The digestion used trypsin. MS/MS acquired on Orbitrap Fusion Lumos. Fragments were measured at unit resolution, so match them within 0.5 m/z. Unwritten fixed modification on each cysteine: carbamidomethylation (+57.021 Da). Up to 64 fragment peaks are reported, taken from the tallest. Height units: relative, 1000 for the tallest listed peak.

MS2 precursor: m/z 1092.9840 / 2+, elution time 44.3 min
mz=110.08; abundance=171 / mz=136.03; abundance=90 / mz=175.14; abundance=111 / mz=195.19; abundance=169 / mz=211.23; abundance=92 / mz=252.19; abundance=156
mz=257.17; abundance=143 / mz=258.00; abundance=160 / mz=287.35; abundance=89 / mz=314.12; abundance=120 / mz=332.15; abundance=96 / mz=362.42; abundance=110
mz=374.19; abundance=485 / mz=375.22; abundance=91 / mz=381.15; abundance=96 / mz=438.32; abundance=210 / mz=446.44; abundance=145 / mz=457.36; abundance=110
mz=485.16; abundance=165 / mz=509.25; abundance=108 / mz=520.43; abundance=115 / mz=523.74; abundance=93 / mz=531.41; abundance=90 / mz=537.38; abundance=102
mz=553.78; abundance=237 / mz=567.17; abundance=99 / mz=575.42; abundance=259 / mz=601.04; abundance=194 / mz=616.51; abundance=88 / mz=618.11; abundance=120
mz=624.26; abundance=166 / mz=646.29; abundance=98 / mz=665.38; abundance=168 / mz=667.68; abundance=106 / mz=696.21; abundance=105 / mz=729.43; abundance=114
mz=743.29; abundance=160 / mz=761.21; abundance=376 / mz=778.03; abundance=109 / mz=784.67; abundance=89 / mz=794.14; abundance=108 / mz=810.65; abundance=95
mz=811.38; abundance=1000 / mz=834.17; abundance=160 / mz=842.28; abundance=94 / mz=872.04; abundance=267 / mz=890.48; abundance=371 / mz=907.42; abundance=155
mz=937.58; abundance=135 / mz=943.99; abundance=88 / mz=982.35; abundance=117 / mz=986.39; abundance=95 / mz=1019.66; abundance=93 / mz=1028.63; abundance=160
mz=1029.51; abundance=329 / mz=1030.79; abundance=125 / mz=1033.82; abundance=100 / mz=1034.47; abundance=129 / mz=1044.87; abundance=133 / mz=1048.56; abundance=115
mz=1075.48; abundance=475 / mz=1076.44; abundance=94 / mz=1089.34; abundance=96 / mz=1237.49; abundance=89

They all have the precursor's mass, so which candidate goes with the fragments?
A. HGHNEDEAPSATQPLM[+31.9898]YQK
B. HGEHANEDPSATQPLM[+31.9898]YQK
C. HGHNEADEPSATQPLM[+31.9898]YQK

C fits best.

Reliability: 90%
Labelled peaks:
m/z 438.32: y3 +YQK
m/z 811.38: y6 +PLM[+31.9898]
m/z 195.19: b2 +HG
m/z 332.15: b3 +H
m/z 446.44: b4 +N
m/z 575.42: b5 +E
m/z 646.29: b6 +A
m/z 761.21: b7 +D
m/z 890.48: b8 +E
m/z 257.17: y2-H2O
m/z 314.12: b3-H2O
m/z 743.29: b7-H2O
m/z 136.03: Y immonium